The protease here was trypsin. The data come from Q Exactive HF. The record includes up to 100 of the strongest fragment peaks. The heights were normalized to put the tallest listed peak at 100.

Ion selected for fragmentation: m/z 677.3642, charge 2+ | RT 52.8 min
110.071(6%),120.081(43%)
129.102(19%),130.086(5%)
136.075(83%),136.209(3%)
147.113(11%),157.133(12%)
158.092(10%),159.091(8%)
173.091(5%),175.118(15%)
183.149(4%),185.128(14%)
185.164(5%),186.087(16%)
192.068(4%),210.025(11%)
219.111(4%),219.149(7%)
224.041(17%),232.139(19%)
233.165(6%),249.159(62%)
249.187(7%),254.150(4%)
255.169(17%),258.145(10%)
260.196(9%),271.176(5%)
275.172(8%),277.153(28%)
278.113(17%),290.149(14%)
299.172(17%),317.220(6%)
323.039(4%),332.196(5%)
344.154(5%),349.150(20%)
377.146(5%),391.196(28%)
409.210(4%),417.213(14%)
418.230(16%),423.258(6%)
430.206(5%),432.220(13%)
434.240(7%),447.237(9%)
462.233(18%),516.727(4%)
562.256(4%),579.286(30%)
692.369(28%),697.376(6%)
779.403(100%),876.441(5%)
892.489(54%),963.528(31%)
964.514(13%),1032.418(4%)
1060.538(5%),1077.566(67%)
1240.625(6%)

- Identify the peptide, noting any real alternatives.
  LYNALSLFAEGR (0.99)

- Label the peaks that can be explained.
  779.40 (y7); 136.08 (immonium Y); 1077.57 (y10); 249.16 (a2); 892.49 (y8); 120.08 (immonium F); 963.53 (y9); 579.29 (y5); 391.20 (b3); 692.37 (y6); 277.15 (b2); 349.15 (int YNA); 232.14 (y2); 462.23 (b4); 299.17 (int NAL); 278.11 (int YN); 186.09 (int NA); 175.12 (y1); 185.13 (int AL); 432.22 (y4); 157.13 (int AL-CO); 158.09 (y1-NH3); 434.24 (a4); 1240.63 (y11); 332.20 (int LFA); 1060.54 (y10-NH3); 344.15 (y3-NH3); 562.26 (y5-NH3); 219.11 (int FA)

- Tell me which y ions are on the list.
  y1, y2, y4, y5, y6, y7, y8, y9, y10 and y11.

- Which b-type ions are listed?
  b2, b3 and b4.